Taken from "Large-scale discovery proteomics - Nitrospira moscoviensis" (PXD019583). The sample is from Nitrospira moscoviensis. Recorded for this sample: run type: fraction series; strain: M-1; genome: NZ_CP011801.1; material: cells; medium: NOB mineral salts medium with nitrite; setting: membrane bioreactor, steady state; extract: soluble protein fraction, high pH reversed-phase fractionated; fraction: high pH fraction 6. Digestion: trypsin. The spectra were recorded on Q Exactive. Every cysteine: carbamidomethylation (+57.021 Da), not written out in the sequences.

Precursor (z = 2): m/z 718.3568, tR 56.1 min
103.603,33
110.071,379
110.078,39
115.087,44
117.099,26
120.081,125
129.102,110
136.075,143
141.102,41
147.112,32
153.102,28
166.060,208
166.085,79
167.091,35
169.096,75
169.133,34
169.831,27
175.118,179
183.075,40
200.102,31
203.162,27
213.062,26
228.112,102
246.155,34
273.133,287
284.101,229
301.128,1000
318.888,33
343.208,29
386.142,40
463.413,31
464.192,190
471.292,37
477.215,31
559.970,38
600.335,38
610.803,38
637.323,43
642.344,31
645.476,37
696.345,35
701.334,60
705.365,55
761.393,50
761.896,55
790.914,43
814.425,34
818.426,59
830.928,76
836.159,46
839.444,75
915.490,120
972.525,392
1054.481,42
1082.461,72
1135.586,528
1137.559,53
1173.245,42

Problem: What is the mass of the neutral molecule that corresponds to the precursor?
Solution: It is 1434.699 Da, since (m/z − 1.00728) × 2 gives that value.

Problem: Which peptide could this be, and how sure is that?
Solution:
* YHYGPLTMNLAR (prob. 99%)

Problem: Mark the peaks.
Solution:
* 175.12 = y1 +R
* 246.16 = y2 +A
* 705.37 = y6
* 972.53 = y9 +GPL
* 1135.59 = y10 +Y
* 301.13 = b2 +YH
* 464.19 = b3 +Y
* 273.13 = a2
* 110.07 = immonium H
* 136.08 = immonium Y

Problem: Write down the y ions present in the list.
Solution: y1, y2, y6, y9 and y10.

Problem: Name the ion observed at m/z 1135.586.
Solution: Identity of m/z 1135.586: y10 - the last 10 residues (YGPLTMNLAR), charge 1+.

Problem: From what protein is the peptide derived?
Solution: DNA-binding response regulator in two-component regulatory system with PhoR (Or CreC) (phoB, A0A0K2G852), residues 138 to 149.